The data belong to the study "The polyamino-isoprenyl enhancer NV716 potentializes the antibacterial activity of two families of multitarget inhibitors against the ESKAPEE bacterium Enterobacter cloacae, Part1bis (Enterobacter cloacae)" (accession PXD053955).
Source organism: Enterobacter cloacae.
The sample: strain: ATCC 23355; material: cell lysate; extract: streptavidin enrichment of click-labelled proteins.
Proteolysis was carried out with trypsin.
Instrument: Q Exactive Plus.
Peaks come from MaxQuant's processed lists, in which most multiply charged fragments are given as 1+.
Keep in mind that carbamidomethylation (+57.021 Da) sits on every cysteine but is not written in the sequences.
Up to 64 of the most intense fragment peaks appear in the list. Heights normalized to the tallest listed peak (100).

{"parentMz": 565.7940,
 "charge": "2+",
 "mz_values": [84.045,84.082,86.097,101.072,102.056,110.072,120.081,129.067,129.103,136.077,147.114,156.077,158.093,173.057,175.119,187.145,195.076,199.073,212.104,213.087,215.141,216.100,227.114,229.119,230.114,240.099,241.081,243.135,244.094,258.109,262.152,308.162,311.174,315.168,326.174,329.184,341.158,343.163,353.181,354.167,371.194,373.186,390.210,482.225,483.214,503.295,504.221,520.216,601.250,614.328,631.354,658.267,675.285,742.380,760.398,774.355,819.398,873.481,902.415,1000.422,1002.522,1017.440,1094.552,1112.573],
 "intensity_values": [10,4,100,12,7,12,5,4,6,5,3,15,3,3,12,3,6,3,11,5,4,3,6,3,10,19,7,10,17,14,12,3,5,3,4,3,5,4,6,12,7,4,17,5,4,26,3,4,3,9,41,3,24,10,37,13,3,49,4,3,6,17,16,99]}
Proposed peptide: QELEQLQSR [low, 50%]; alternatively QELEQIQSR [low, 50%]
Precursor neutral mass: 1129.573 Da
Peak annotations (top candidate): 84.045 Imm-E-H2O, 86.097 Imm-L/I, 101.072 a1, 102.056 Imm-E, 158.093 y1-NH3, 175.119 y1, 215.141 internal EL-CO, 216.100 internal QS, 230.114 a2, 240.099 b2-H2O, 241.081 b2-NH3, 243.135 internal EL, 258.109 b2, 262.152 y2, 311.174 internal LQS-H2O, 329.184 internal LQS, 353.181 b3-H2O, 354.167 b3-NH3, 371.194 b3, 373.186 y3-NH3, 390.210 y3, 482.225 b4-H2O, 483.214 b4-NH3, 503.295 y4, 614.328 y5-NH3, 631.354 y5, 742.380 y6-H2O, 760.398 y6, 873.481 y7, 1002.522 y8